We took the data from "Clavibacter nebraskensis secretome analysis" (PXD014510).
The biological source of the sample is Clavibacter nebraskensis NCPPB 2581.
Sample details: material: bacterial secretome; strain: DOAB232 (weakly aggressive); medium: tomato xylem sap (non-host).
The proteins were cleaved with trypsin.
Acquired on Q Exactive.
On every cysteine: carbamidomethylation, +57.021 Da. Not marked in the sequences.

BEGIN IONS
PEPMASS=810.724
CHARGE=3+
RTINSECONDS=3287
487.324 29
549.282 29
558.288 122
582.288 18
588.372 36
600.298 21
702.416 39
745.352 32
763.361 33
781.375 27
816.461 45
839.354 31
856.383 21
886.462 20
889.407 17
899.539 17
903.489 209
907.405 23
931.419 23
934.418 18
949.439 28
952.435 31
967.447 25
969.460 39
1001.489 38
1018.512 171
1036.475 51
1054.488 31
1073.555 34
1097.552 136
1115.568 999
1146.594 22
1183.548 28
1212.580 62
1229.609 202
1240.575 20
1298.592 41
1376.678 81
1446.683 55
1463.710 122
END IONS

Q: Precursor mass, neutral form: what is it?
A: 2429.150 Da, which is the difference m/z − 1.00728 multiplied by 3.

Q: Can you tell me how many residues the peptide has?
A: Residues: 23.

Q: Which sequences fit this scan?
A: TTGISSAYWSFNPDSNNTGGLLK [99%]

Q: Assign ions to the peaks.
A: 487.324: y5, 588.372: y6, 702.416: y7, 816.461: y8, 903.489: y9, 1018.512: y10, 1115.568: y11, 558.288: y11++, 1229.609: y12, 1376.678: y13, 1463.710: y14, 781.375: b8, 967.447: b9, 1054.488: b10, 886.462: y9-NH3, 1001.489: y10-NH3, 1097.552: y11-H2O, 549.282: y11-H2O++, 1212.580: y12-NH3, 1446.683: y14-NH3, 600.298: b7-H2O, 763.361: b8-H2O, 949.439: b9-H2O, 1036.475: b10-H2O, 1183.548: b11-H2O

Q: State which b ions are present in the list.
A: b8, b9 and b10.

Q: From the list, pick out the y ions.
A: y5, y6, y7, y8, y9, y10, y11, y12, y13 and y14.

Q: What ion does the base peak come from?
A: Ion: y11. m/z: 1115.568. Corresponds to the last 11 residues (PDSNNTGGLLK), charge 1+.